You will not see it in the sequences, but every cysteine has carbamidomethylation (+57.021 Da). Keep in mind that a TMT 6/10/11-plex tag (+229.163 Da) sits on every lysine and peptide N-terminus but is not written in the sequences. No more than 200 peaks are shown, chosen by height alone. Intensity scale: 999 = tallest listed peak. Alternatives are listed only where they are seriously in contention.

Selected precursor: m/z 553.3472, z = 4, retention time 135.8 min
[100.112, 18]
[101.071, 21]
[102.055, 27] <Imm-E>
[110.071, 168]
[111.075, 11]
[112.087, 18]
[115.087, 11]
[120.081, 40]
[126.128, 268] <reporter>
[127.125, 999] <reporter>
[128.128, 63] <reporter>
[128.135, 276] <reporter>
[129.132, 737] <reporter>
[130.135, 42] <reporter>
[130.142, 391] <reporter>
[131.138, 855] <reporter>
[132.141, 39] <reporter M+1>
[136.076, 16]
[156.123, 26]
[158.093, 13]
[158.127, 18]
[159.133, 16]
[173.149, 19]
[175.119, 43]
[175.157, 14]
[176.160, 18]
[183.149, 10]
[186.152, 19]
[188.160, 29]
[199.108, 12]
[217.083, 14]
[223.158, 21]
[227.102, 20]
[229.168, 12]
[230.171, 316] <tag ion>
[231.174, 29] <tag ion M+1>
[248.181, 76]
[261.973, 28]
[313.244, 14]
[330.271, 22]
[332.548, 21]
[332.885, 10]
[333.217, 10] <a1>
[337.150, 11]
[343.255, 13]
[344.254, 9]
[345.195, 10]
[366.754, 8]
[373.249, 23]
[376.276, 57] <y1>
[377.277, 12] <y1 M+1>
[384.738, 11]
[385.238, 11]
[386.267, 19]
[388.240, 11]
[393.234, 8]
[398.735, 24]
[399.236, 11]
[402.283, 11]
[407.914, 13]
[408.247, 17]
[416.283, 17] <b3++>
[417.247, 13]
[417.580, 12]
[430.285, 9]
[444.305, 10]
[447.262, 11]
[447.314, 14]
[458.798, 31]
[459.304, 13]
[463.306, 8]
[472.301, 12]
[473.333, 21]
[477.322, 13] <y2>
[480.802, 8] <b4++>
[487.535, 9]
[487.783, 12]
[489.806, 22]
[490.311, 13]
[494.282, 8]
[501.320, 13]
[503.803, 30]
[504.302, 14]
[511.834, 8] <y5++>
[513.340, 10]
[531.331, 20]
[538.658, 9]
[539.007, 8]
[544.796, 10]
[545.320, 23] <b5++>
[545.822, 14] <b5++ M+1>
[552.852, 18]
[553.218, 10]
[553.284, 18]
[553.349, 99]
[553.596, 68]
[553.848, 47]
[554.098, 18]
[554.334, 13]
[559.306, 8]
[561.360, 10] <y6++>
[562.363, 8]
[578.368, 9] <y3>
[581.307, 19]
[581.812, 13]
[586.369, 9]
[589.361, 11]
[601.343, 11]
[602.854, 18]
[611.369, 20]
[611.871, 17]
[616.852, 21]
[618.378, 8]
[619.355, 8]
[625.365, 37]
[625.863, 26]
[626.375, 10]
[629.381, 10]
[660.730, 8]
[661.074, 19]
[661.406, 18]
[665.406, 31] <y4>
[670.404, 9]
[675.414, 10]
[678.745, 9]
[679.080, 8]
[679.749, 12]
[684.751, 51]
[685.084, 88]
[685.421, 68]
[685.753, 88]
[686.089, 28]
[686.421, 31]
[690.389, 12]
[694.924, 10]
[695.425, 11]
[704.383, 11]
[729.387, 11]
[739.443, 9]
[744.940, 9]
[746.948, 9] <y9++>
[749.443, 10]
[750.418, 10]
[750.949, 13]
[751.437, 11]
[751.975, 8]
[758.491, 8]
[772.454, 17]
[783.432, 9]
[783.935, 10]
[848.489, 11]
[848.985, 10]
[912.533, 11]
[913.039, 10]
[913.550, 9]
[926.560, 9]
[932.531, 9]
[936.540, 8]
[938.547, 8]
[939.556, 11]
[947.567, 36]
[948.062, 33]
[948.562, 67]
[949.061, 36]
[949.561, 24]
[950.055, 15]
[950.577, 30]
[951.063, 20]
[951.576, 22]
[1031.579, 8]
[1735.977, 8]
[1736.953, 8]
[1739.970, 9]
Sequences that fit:
1) MKIEEVKSTTK - probable
Precursor error: +3.2 ppm | Intensity explained: 60% | Source protein: RuvB-like 1 (Ruvbl1, P60122) | Position in protein: 1-11 | Taxon: Mus musculus | Observed mass: 2209.360 Da

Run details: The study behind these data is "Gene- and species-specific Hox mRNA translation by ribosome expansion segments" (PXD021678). Sampled organism(s): Mus musculus. The study asks how a stem-loop in the 5' UTR of mouse Hoxa9 mRNA recruits ribosomes through rRNA expansion segment ES9S. RNA-protein complexes were pulled down with 4xS1m-aptamer fusion RNAs (Hoxa9 elements P3 and P4 in C3H/10T1/2 cell lysate; Hoxa9 IRES180 and an unrelated viral IRES in E11.5 embryo lysate) against an aptamer-only control, and quantified by TMT 6plex. Conditions of this sample: strain: C3H/10T1/2; material: cell lysate; extract: 4xS1m aptamer RNA pulldown, RNase A eluate. Peptides were produced with trypsin as the protease. Tandem mass spectra were obtained on LTQ Orbitrap Elite by means of HCD fragmentation.